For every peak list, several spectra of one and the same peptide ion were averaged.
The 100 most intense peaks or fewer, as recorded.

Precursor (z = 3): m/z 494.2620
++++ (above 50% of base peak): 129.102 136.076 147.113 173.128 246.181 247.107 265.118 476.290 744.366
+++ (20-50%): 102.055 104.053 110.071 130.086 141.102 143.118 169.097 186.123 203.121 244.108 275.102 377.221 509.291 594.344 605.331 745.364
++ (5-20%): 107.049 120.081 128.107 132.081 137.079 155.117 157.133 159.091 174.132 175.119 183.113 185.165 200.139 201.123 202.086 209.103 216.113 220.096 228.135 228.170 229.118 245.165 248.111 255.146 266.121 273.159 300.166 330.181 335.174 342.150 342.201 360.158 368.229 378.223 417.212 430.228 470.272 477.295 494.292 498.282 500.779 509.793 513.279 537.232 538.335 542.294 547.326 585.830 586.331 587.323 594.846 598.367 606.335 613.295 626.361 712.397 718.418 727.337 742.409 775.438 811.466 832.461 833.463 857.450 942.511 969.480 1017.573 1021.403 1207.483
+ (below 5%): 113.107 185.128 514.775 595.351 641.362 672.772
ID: EYGIK[+58.0055]NLEVMVK - 99%
Modifications: carboxymethylation on K5
Chemical formula: C66H109N15O21S
Explained intensity: 42%
Bond coverage: 7 of 11
Protein match: Small ribosomal subunit protein uS11 (rpsK, P0A7R9)
Location: 76-87
Order not fixed by the main ion series: E1-K5
Peak identities:
| m/z | ion |
|---|---|
| 136.076 | imm Y |
| 147.113 | y1 |
| 129.102 | y1-H2O |
| 476.290 | y4 |
| 246.181 | y2 |
| 265.118 | a2 |
| 130.086 | y1-NH3 |
| 605.331 | y5 |
| 377.221 | y3 |
| 275.102 | b2-H2O |
| 102.055 | a1 |
| 104.053 | imm M |
| 832.461 | y7 |
| 587.323 | y5-H2O |
| 360.158 | int(EVM) |
| 718.418 | y6 |
| 477.295 | y4 M+1 |
| 585.830 | y10-H2O(2+) |
| 606.335 | y5 M+1 |
| 228.170 | y2-H2O |
| 330.181 | int(VMV) |
| 500.779 | y8-H2O(2+) |
| 342.150 | int(EVM-H2O) |
| 266.121 | a2 M+1 |
| 833.463 | y7 M+1 |
| 378.223 | y3 M+1 |
| 586.331 | y10-H2O(2+) M+1 |
| 137.079 | imm Y M+1 |
| 342.201 | int(LEV) |

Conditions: Source species: Escherichia coli. The experiment used HCD for fragmentation.